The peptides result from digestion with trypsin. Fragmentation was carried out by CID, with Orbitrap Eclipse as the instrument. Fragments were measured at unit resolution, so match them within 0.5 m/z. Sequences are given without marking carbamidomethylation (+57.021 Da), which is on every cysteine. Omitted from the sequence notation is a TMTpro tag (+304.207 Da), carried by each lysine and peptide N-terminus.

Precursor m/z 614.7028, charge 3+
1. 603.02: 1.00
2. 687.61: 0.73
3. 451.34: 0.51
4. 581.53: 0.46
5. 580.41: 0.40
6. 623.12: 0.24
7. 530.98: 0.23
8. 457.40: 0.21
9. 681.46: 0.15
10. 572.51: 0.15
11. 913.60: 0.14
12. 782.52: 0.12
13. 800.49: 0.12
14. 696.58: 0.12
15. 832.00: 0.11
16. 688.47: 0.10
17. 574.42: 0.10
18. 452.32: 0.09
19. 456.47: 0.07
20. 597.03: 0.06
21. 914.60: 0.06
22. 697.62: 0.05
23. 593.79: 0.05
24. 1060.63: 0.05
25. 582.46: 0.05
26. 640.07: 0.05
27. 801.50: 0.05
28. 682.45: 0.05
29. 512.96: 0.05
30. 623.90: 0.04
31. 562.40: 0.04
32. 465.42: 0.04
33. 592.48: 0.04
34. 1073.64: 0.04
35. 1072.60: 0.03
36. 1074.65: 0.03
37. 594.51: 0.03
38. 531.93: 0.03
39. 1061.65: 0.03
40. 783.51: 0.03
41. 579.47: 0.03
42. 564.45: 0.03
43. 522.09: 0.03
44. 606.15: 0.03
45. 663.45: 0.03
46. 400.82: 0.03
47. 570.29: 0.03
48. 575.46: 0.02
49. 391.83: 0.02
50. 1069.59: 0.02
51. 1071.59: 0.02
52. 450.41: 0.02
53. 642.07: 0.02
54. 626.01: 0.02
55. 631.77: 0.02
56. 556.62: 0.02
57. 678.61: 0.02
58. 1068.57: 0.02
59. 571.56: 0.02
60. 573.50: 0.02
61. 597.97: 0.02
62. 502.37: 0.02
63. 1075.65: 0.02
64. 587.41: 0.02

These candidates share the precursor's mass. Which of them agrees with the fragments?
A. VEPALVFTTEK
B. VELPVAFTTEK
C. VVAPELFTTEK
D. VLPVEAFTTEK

C

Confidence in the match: 99%
Annotation: y1+ at 451.34, y2+ at 580.41, y3+ at 681.46, y4+ at 782.52, y5++ at 465.42, b3+ at 574.42, b5+ at 800.49, b5++ at 400.82, b6+ at 913.60, b6++ at 457.40, b7+ at 1060.63, b7++ at 530.98, b8++ at 581.53, b10++ at 696.58, y2-H2O+ at 562.40, y3-H2O+ at 663.45, b8-H2O++ at 572.51, b9-H2O++ at 623.12, b10-H2O++ at 687.61, y1+ isotope at 452.32, b3+ isotope at 575.46, y3+ isotope at 682.45, y4+ isotope at 783.51, b5+ isotope at 801.50, b6+ isotope at 914.60, b7+ isotope at 1061.65